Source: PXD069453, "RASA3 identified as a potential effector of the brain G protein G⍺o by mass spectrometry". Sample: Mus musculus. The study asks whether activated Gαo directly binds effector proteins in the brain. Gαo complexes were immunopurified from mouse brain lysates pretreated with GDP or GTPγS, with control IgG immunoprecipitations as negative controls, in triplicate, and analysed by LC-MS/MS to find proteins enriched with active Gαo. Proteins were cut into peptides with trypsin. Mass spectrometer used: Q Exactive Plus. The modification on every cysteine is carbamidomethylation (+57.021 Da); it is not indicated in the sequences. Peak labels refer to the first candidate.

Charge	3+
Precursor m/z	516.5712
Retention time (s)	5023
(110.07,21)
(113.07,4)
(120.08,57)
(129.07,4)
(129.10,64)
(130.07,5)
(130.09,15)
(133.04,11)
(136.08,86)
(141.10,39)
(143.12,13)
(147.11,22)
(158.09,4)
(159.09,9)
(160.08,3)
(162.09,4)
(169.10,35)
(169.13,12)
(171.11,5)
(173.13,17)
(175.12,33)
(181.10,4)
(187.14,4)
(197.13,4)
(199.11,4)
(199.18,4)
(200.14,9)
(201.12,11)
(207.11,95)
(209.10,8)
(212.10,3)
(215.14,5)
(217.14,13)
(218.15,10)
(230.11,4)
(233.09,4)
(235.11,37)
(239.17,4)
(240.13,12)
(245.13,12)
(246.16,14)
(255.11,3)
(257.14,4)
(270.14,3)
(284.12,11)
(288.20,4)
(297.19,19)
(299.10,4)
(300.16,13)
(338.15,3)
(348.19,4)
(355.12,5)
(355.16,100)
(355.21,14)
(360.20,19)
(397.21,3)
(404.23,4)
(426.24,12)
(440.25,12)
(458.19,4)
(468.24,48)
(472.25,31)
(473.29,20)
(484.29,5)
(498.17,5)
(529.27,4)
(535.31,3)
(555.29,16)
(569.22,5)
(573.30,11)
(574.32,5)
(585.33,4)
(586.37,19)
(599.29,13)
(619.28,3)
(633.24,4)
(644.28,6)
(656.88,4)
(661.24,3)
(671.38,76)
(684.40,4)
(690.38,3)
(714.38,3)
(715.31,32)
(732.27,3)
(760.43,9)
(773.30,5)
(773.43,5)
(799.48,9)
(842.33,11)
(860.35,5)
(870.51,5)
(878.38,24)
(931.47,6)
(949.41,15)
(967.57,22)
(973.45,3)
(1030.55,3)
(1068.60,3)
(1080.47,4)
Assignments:
- imm H, 110.07
- y1-H2O, 129.10
- y1-NH3, 130.09
- imm C(cam), 133.04
- imm Y, 136.08
- a2, 141.10
- y1, 147.11
- b2, 169.10
- y2-H2O, 200.14
- y2-NH3, 201.12
- y2, 218.15
- b3, 240.13
- ADL internal, 300.16
- EAH internal, 338.15
- b4, 355.16
- y3, 355.21
- y4, 426.24
- a5, 440.25
- b5, 468.24
- CEAH internal, 498.17
- y5, 555.29
- b6, 599.29
- y6, 715.31
- y7, 878.38
- y8, 949.41
- y9, 1080.47
Rank 1: (+26.02)-AAADLMAYCEAHAK
Estimated probability: 0.90
Theoretical neutral mass: 1546.6908 Da; Intensity explained: 45%; Cleavages seen: 12 of 13; Species: Mus musculus; Observed mass: 1546.692 Da